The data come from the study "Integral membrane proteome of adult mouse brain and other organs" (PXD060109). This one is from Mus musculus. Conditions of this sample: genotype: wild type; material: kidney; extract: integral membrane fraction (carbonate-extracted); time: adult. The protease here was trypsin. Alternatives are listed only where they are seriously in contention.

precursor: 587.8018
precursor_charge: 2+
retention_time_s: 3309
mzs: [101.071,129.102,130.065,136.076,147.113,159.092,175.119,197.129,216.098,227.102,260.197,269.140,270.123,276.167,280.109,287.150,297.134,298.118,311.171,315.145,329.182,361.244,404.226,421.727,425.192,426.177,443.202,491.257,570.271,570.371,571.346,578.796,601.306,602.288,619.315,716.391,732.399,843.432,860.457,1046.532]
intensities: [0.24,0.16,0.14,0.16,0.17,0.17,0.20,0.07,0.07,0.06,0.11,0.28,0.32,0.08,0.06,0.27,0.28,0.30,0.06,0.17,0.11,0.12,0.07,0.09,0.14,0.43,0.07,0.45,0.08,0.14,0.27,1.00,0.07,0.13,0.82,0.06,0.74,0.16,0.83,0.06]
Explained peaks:
y1 175.119
y2 276.167
y3 404.226
y4 491.257
y5 619.315
y6 732.399
y7 860.457
y8 1046.532
b2 315.145
b3 443.202
y5-H2O 601.306
y5-NH3 602.288
y7-NH3 843.432
y7-H2O++ 421.727
b2-H2O 297.134
b2-NH3 298.118
b3-H2O 425.192
b3-NH3 426.177
a1 101.071
a2 287.150
precursor-H2O++ 578.796
internal-QS 216.098
internal-IQS-H2O 311.171
internal-IQS 329.182
W immonium 159.092
Peptide call: QWQIQSQTR (0.99)
PTMs: none
Calculated monoisotopic mass: 1173.5891 Da
Error: -0.0 ppm
Intensity explained: 76%
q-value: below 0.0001
Source protein: Organic cation/carnitine transporter 2 (Slc22a5, Q9Z0E8)
Location: 532-540
Precursor neutral mass: 1173.589 Da
Order not shown by the fragments: none